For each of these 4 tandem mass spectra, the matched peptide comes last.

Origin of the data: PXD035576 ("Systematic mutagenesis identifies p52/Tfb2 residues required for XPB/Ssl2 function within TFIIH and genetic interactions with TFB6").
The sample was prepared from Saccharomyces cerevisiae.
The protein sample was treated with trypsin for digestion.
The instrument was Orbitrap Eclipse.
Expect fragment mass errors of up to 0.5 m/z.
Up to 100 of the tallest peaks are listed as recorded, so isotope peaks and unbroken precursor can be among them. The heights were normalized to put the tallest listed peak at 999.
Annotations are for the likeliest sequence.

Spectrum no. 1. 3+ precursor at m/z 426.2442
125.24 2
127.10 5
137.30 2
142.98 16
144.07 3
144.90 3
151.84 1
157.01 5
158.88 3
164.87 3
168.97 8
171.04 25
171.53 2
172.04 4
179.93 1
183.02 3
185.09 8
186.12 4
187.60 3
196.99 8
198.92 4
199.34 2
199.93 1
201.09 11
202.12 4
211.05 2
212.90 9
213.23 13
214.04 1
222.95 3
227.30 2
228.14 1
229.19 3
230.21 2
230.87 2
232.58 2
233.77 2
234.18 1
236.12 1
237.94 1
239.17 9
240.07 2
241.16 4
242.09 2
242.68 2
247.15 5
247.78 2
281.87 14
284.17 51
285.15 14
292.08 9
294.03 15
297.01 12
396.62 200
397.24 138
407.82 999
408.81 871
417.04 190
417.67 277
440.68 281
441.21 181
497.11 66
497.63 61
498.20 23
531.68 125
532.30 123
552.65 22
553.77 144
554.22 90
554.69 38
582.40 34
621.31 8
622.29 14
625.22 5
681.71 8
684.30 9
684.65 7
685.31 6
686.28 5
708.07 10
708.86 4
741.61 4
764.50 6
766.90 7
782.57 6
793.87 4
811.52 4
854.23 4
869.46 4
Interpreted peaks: b2 171.04, b3 284.17, b4 397.24, y8^2 or b9-H2O^2 440.68, y9^2 497.11, y10^2 553.77
ID: GLLLPVPAHCTR 0.90
Observed mass: 1275.711 Da

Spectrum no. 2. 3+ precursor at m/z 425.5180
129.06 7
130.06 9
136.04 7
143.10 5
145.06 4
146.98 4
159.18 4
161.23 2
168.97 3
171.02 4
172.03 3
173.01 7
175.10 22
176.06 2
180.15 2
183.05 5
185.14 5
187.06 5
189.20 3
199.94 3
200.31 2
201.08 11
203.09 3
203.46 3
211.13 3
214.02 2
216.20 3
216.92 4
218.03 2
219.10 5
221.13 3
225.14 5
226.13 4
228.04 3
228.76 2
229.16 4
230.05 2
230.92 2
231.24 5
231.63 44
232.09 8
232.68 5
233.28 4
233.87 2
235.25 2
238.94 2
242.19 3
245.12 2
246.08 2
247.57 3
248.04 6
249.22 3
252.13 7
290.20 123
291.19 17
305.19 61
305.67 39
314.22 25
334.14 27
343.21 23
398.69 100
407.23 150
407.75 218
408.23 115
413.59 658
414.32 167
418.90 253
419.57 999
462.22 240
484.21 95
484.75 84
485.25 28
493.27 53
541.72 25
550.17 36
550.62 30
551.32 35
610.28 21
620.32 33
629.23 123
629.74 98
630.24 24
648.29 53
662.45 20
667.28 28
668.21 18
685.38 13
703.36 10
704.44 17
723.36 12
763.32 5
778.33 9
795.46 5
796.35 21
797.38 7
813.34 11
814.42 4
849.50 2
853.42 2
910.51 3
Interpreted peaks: y1 175.10, y4^2 231.63, y2 290.20, b5-H2O^2 305.19, b5^2 314.22, b7^2 407.23, precursor-H2O^3 419.57, y4 462.22, b9-H2O^2 or a4 484.21, b9^2 493.27, b10-H2O^2 541.72, b10^2 550.62, b5-NH3 610.28, y6 648.29, b6-NH3 667.28, b7-NH3 796.35, b7-NH3 isotope 797.38
ID: QVHFDGEGDDR 0.90
Modifications: none; Intensity explained: 45%; Observed mass: 1273.532 Da

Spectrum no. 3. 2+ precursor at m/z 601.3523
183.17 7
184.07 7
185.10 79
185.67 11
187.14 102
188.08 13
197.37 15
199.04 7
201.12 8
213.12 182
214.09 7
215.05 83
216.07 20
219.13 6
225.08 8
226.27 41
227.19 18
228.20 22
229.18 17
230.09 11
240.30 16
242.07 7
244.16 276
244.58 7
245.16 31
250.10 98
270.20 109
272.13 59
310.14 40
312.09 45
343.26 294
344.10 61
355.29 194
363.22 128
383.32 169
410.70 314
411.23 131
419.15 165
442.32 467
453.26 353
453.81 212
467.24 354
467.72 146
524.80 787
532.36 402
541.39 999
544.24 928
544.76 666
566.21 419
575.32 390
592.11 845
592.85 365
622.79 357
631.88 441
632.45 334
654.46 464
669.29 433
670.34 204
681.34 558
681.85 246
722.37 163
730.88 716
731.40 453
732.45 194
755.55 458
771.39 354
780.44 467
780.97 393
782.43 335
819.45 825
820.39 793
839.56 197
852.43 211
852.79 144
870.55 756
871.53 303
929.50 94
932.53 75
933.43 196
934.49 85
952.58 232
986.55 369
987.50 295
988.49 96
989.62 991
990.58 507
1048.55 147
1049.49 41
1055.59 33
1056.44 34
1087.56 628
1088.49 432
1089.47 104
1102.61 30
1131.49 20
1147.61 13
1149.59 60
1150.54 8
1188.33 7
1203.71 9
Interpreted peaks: a2 185.10, b2 213.12, y2 250.10, b3 270.20, a4 355.29, y3 363.22, b4 383.32, b6 541.39, precursor-H2O^2 592.11, b7 669.29, b7 isotope 670.34, y8 819.45, b9 839.56, y9 932.53, b10 952.58, y10 989.62, y10 isotope 990.58, b11 1055.59, y11 1102.61
ID: VLGLSAQVAICK 0.90
Observed mass: 1200.690 Da

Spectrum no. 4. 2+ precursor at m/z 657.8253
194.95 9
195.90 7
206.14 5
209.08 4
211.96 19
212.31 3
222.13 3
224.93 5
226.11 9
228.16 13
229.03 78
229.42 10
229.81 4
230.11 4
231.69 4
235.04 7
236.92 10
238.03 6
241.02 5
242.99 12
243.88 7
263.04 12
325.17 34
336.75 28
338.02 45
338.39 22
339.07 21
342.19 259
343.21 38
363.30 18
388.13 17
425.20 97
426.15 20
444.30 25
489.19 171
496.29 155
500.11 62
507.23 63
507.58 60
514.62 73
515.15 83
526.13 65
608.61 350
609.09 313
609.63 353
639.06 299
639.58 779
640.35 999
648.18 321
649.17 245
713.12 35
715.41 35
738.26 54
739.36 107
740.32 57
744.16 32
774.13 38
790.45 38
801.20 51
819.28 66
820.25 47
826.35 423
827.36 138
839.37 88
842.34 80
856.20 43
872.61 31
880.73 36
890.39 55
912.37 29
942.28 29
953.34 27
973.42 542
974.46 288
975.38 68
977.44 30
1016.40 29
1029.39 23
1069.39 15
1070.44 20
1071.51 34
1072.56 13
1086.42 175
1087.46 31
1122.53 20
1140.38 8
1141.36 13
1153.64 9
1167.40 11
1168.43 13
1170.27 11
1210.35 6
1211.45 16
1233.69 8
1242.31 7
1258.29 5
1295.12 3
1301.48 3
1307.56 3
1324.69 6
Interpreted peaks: b2 229.03, b3-NH3 325.17, y2 338.02, b3 342.19, y3 425.20, y3 isotope 426.15, b4 489.19, y4 496.29, y7 739.36, y7 isotope 740.32, b8 819.28, y8 826.35, y8 isotope 827.36, b9 890.39, y9 973.42, y9 isotope 974.46, b10 977.44, y10 1086.42, y10 isotope 1087.46
ID: NNLFSSGVASYR 0.99
Modifications: none; Intensity explained: 34%; Observed mass: 1313.636 Da